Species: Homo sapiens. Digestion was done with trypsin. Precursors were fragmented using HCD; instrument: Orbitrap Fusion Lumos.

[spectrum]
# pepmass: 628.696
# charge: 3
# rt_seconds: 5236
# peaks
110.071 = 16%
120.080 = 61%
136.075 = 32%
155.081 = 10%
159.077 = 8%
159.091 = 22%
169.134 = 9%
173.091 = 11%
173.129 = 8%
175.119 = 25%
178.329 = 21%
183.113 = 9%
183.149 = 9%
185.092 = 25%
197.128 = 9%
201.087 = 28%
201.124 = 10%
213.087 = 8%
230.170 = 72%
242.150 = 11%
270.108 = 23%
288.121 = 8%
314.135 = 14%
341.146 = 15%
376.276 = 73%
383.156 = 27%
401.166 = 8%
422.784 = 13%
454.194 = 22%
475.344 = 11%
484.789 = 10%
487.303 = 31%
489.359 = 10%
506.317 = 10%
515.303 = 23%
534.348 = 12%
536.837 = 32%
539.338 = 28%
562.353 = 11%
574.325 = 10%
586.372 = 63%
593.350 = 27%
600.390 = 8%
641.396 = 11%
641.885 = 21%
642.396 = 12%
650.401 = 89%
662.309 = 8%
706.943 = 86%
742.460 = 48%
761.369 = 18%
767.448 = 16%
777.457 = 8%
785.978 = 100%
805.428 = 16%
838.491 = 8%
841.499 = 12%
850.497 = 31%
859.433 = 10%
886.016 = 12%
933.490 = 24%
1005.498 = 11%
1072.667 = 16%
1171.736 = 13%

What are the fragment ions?
mz,ion
785.978,y12^2
650.401,y9^2
706.943,y10^2
230.170,tag ion
586.372,y8^2
742.460,y11^2
536.837,y7^2
487.303,y4
850.497,y13^2
201.087,int(AE)
383.156,b4-H2O
185.092,b2
175.119,y1
270.108,int(AES-H2O)
454.194,b5-H2O
641.885,y9-NH3^2
1072.667,y7
314.135,b3
422.784,y5^2
1171.736,y8
841.499,y13-H2O^2
886.016,y14^2
173.091,int(AE-CO)
242.150,int(LQ)
641.396,y9-H2O^2
401.166,b4
288.121,int(AES)
777.457,y12-NH3^2
600.390,int(EK(tmt)L)
159.077,int(SA)

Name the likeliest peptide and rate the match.
(ac)-AAESALQVVEK(tmt)LQAR, probability 0.99

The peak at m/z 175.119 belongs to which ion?
The signal at m/z 175.119 corresponds to y1, namely the last residue (R), charge 1+.

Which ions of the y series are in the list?
y1, y4, y5, y7, y8, y9, y10, y11, y12, y13 and y14.

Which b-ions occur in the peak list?
b2, b3 and b4.